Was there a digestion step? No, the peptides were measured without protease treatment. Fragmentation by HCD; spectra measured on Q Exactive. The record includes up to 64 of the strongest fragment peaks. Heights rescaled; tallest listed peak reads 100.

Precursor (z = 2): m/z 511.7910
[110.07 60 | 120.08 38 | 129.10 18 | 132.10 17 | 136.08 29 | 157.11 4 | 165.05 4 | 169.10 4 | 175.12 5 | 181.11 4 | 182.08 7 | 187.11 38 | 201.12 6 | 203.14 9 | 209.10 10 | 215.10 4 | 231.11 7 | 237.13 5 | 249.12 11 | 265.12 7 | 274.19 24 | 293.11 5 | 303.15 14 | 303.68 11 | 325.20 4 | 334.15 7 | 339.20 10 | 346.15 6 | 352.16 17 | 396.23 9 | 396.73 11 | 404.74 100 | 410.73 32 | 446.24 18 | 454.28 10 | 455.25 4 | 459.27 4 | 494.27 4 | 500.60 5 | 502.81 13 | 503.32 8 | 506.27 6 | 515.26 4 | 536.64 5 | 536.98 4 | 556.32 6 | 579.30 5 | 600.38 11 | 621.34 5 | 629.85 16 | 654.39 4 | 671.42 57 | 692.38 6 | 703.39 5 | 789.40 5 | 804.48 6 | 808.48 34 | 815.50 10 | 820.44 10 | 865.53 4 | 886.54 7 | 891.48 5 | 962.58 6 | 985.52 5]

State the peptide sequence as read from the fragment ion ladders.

Precursor m/z = 511.7910, charge = 2+, neutral mass = 1021.567 Da.

Beginning at water plus a proton (19.018), read the y ions from the C-terminus:
y1 132.10: +113.08 = L/I
y2 203.14: +71.04 = A
y(n) 600.38: +397.24 = an unresolved gap
y(n) 671.42: +71.04 = A
y(n) 808.48: +137.06 = H
From the last y ion up to MH+: 214.09 = a mass that would fit D + V

The b ladder begins at 1.007 (a proton) and is read from the N-terminus:
b2 215.10: +214.09 = a mass that would fit D + V
b3 352.16: +137.06 = H
b5 579.30: +227.14 = a mass that would fit A + R, or L/I + N, or Q + V
b6 692.38: +113.08 = L/I
b7 820.44: +128.06 = Q
b8 891.48: +71.04 = A
Remainder from the last b ion to MH+ minus water: 113.08 = L/I

b 579.30 plus y 600.38 differs from the neutral mass plus two protons by 156.10 = R

From these steps alone: [214.09]HARLQAL. Each L may be isoleucine.

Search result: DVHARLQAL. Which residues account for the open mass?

Gap 214.09 -> DV (214.095)
The whole peptide comes to 1021.567 Da, against 1021.567 measured.

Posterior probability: 0.99
Peak assignments: 132.10 y1; 203.14 y2; 600.38 y5; 671.42 y6; 808.48 y7; 404.74 y7^2; 454.28 y8^2; 215.10 b2; 352.16 b3; 579.30 b5; 692.38 b6; 820.44 b7; 410.73 b7^2; 891.48 b8; 446.24 b8^2; 654.39 y6-NH3; 396.23 y7-NH3^2; 334.15 b3-H2O; 187.11 a2; 181.11 internal-HA-CO; 209.10 internal-HA; 237.13 internal-VH; 110.07 imm H